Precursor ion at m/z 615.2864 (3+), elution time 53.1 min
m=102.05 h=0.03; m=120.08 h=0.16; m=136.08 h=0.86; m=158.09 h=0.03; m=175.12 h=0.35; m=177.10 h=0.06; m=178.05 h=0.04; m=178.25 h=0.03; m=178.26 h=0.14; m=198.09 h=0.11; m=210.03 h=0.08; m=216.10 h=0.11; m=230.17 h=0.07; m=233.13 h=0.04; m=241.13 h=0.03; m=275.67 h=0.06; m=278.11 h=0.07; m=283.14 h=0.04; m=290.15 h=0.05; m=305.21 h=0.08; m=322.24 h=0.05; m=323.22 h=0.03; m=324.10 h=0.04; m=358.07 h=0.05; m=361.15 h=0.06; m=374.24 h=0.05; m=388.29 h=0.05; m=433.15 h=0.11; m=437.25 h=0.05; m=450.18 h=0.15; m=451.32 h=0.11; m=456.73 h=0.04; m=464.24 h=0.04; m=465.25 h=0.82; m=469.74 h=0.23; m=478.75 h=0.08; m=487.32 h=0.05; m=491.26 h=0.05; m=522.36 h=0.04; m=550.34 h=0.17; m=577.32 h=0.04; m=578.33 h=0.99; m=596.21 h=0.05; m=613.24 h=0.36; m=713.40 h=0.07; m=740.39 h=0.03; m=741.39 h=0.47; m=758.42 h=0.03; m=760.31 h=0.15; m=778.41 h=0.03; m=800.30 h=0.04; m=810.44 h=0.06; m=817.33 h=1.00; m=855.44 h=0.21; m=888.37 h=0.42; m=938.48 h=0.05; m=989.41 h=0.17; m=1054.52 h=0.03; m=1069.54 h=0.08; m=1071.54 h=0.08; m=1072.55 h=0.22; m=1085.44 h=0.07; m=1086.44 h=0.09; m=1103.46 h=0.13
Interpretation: [TMTpro]-C[Carbamidomethyl]IYNTAGFYC[Carbamidomethyl]DR
Assignment confidence: 99%
Other candidates: none in contention
Molecular formula: C74[13C]7H119N19[15N]2O24S2; Calculated mass: 1842.8354 Da; Matched intensity: 78%; Bond coverage: 11 of 11; Species: Mus musculus
Fragment matches: 120.08 immonium F | 136.08 immonium Y | 158.09 y1-NH3+ | 175.12 y1+ | 198.09 NT-H2O internal | 216.10 NT internal | 278.11 YN internal | 290.15 y2+ | 305.21 cleaved tag | 324.10 YC[Carbamidomethyl] internal | 433.15 y3-NH3+ | 437.25 a1+ | 450.18 y3+ | 465.25 b1+ | 550.34 a2+ | 578.33 b2+ | 596.21 y4-NH3+ | 613.24 y4+ | 713.40 a3+ | 741.39 b3+ | 760.31 y5+ | 800.30 y6-NH3+ | 817.33 y6+ | 855.44 b4+ | 888.37 y7+ | 938.48 b5-H2O+ | 989.41 y8+ | 1085.44 y9-H2O+ | 1086.44 y9-NH3+ | 1103.46 y9+

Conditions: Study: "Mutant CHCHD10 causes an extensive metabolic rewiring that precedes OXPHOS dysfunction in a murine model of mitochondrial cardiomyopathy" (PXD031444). Taxon: Mus musculus. Recorded for this sample: material: heart. The proteins underwent trypsin digestion. MS2 spectra: HCD, acquired on Orbitrap Fusion Lumos.